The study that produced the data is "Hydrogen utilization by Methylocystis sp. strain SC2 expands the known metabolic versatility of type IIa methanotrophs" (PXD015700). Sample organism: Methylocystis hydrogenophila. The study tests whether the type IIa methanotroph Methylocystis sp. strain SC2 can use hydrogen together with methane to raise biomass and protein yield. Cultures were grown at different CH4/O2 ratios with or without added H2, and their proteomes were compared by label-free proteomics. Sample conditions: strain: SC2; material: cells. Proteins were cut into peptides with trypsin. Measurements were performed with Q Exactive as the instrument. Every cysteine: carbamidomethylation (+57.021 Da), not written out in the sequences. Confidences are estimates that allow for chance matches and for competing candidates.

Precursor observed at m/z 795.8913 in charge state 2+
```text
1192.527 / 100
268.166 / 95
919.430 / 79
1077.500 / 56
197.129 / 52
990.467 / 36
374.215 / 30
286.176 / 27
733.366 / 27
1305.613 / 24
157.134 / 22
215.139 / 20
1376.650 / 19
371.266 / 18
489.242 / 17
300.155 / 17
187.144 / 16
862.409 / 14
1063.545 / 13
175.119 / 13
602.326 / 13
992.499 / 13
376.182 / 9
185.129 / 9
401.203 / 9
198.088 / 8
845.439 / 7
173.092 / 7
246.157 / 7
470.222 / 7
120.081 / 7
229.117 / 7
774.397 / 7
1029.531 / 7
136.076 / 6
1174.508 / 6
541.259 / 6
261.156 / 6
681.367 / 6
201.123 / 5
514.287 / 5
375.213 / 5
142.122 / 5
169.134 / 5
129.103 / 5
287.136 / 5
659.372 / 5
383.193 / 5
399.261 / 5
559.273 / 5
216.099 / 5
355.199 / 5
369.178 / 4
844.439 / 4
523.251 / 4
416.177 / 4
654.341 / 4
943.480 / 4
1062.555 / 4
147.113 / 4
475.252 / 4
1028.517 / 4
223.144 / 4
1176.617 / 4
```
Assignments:
1192.527  y11
268.166  b3-H2O
919.430  y8
1077.500  y10
197.129  b2-H2O
990.467  y9
374.215  y3
286.176  b3
733.366  y6
1305.613  y12
157.134  internal AI-CO
215.139  b2
1376.650  y13
371.266  a4
489.242  y4
300.155  internal AID
187.144  a2
862.409  y7
175.119  y1
602.326  y5
185.129  internal AI
401.203  internal TAID
198.088  internal SAG-H2O
173.092  internal TA
246.157  y2
229.117  internal ID
1174.508  y11-H2O
201.123  internal ID-CO
514.287  b5
399.261  b4
216.099  internal SAG
654.341  b7-H2O
Ranked matches:
1. LTAIDSAGEMLDQAR (99%)
Chemical formula: C65H111N19O25S; Precursor mass error: -2.4 ppm; Share of listed intensity explained: 81%; Precursor neutral mass: 1589.768 Da; Residues the ladder does not order: L1-T2